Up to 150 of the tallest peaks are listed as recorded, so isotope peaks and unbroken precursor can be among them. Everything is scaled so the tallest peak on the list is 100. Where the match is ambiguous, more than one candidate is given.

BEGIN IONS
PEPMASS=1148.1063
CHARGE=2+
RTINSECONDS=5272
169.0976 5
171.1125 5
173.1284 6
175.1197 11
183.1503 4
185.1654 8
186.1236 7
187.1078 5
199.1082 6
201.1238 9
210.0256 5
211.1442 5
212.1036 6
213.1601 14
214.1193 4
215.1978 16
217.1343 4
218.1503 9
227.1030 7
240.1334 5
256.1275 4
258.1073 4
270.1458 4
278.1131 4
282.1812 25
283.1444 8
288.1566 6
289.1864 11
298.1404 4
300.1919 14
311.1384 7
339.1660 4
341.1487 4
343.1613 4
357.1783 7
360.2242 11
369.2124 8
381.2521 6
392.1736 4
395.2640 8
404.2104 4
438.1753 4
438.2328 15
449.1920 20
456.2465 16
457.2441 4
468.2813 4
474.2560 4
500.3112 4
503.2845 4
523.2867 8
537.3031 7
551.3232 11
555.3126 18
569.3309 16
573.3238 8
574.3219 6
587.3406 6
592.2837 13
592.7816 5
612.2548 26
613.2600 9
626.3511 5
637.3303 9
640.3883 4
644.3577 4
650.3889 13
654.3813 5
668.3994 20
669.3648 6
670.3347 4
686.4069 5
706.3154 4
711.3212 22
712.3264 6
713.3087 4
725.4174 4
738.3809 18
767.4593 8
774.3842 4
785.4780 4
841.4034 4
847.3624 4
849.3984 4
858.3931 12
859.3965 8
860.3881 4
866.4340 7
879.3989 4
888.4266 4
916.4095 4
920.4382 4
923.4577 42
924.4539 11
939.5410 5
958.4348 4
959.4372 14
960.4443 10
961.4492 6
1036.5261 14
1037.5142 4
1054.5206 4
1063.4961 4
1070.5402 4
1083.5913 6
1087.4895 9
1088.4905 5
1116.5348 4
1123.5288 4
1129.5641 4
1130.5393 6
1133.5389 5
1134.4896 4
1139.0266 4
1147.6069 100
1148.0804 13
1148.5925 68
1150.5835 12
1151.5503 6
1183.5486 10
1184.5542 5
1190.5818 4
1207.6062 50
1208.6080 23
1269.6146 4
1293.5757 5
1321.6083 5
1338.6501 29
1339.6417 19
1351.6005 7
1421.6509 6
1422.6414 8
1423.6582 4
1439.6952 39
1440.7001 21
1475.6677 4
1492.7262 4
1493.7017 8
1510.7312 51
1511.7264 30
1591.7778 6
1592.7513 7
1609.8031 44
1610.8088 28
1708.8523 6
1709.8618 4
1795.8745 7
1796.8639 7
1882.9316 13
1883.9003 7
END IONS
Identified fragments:
  218.1503 y2
  289.1864 y3
  360.2242 y4
  523.2867 y5
  637.3303 y6
  738.3809 y7
  866.4340 y8
  923.4577 y9
  1150.5835 y11
  1207.6062 y12
  1338.6501 y13
  1439.6952 y14
  1510.7312 y15
  1609.8031 y16
  1708.8523 y17
  1882.9316 y19
  213.1601 b2
  300.1919 b3
  500.3112 b5
  587.3406 b6
  686.4069 b7
  785.4780 b8
  201.1238 y2-NH3
  1190.5818 y12-NH3
  1321.6083 y13-NH3
  1492.7262 y15-H2O
  1493.7017 y15-NH3
  1591.7778 y16-H2O
  282.1812 b3-H2O
  395.2640 b4-H2O
  569.3309 b6-H2O
  668.3994 b7-H2O
  767.4593 b8-H2O
  939.5410 b10-H2O
  185.1654 a2
  169.0976 internal VS-H2O
  171.1125 internal VA
  187.1078 internal VS
  214.1193 internal AAA
  270.1458 internal SIS-H2O
  278.1131 internal NY
  288.1566 internal SIS
  924.4539 y9 M+1
  1208.6080 y12 M+1
  1440.7001 y14 M+1
  1511.7264 y15 M+1
  1610.8088 y16 M+1
  1709.8618 y17 M+1
Peptide call: IVSISSVVATMGNLGQTNYAAAK (confidence 99%)
Monoisotopic mass: 2294.1940 Da
Precursor error: +1.7 ppm
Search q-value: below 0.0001
Neutral mass: 2294.198 Da
Order not shown by the fragments: I1-V2, N13-L14, A22-K23

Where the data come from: Proteins were proteolysed with trypsin. Run on Q Exactive HF-X, fragmented with HCD.